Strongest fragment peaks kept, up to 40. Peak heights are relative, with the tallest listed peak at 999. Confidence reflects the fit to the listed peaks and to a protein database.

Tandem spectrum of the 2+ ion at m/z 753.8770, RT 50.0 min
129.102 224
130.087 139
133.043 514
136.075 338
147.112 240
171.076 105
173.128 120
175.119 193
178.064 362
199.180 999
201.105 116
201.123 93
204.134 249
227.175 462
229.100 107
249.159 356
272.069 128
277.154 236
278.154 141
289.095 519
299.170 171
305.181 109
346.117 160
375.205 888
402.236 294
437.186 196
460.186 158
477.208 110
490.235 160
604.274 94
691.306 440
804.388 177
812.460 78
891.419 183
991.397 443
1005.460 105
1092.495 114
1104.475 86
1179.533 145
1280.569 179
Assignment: LLTSSNSLSNDPMK
Match confidence: confident
Modified residues: none | Molecular formula: C62H107N17O24S | Calculated monoisotopic mass: 1505.7396 Da | Bond coverage: 12 of 13 | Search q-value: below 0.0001
Interpreted peaks: y1+ 147.112 | y2+ 278.154 | y3+ 375.205 | y4+ 490.235 | y5+ 604.274 | y6+ 691.306 | y7+ 804.388 | y8+ 891.419 | y9+ 1005.460 | y10+ 1092.495 | y11+ 1179.533 | y12+ 1280.569 | b2+ 227.175 | y1-H2O+ 129.102 | y1-NH3+ 130.087 | a2+ 199.180 | internal-SL-CO 173.128 | internal-PM-CO 201.105 | internal-SL 201.123 | internal-PM 229.100
Likely co-fragmented peptide: RGMVEGMDDLPTGK/2 at m/z 753.36, with y2+ 204.134 | y3+ 305.181 | y4+ 402.236 | b9+ 991.397 | b10+ 1104.475

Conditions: Species listed for the study: Candida albicans and Proteus mirabilis HI4320. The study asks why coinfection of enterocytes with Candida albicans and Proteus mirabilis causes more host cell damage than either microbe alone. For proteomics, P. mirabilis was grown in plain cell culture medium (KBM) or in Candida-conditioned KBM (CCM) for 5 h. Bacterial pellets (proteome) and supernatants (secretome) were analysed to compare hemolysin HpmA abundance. Sample conditions: strain: HI4320; medium: KBM cell culture medium; treatment: none (unconditioned medium); time: 5 h. The proteins had been digested by trypsin. Acquisition was done on Q Exactive HF.